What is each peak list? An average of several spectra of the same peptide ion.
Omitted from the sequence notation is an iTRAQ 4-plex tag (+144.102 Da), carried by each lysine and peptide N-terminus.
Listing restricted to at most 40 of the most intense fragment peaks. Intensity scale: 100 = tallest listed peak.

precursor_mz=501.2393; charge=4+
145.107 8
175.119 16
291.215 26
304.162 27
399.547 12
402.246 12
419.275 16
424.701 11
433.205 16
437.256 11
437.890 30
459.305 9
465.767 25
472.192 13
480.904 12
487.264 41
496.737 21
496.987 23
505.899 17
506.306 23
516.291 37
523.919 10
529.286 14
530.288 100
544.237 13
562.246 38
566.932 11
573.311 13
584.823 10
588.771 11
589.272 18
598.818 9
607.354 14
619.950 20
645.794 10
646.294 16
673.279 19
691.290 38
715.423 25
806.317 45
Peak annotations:
ion	m/z
y1+ +R	175.119
y2+ +E	304.162
y3+ +E	433.205
y4+ +E	562.246
y5+ +E	691.290
y6+ +D	806.317
y7++ +H	472.192
y11+++	505.899
y12+++ +D	544.237
b3+ +LND	487.264
b5++ +KN	437.256
b6++ +G	465.767
b7++ +E	530.288
b8++ +H	598.818
b8+++	399.547
b9+++ +D	437.890
b10+++ +E	480.904
b11+++ +E	523.919
b12+++ +E	566.932
y5-H2O+	673.279
prec-H2O++++	496.737
prec-NH3++++	496.987
internal KNGE	573.311
intact tag	145.107
Match: LNDKNGEHDEEEER - confident
Modified residues: only the fixed ones | Formula: C75[13C]6H128N24[15N]2O33 | Matched intensity: 68% | Bonds covered: 11 of 13 | Residues the ladder does not order: L1-N2, K4-N5

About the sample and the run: Species of origin: Plasmodium falciparum. For these spectra the fragmentation method was HCD.